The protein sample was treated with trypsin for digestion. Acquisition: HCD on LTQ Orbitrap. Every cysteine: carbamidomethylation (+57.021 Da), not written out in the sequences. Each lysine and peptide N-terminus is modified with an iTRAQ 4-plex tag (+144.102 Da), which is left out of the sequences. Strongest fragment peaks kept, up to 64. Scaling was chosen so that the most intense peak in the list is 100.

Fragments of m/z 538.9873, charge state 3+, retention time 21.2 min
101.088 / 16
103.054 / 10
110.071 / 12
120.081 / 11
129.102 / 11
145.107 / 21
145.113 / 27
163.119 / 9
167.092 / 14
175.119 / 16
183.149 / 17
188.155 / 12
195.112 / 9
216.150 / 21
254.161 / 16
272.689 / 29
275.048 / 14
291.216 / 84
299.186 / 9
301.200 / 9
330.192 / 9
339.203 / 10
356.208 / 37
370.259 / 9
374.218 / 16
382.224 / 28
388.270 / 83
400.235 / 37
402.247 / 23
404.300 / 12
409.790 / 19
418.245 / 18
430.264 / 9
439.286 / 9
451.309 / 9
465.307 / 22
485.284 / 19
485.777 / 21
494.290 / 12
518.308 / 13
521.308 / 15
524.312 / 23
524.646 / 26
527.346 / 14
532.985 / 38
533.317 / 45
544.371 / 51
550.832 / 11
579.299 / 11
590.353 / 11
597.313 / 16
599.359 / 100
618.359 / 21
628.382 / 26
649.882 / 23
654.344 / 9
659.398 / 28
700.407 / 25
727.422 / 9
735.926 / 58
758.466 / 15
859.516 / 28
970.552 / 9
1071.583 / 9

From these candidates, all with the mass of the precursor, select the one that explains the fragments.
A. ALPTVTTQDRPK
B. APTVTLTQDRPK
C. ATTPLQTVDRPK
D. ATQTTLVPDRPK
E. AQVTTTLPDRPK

C, ATTPLQTVDRPK. For the b and y ions, the match counts are 8 for A, 8 for B, 17 for C, 10 for D and 9 for E.

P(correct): 0.99
Explained peaks: 216.150 = b1; 254.161 = internal RP; 272.689 = y3(2+); 291.216 = y1; 299.186 = b2-18; 339.203 = internal PLQ; 370.259 = y2-18; 388.270 = y2; 400.235 = b3-18; 418.245 = b3; 430.264 = y6(2+); 485.284 = y7-18(2+); 485.777 = y7-17(2+); 494.290 = y7(2+); 527.346 = y3-17; 532.985 = precursor-18(3+); 533.317 = precursor-17(3+); 544.371 = y3; 550.832 = y8(2+); 590.353 = y9-18(2+); 599.359 = y9(2+); 628.382 = b5; 649.882 = y10(2+); 659.398 = y4; 700.407 = y11(2+); 758.466 = y5; 859.516 = y6; 970.552 = y7-17; 1071.583 = b9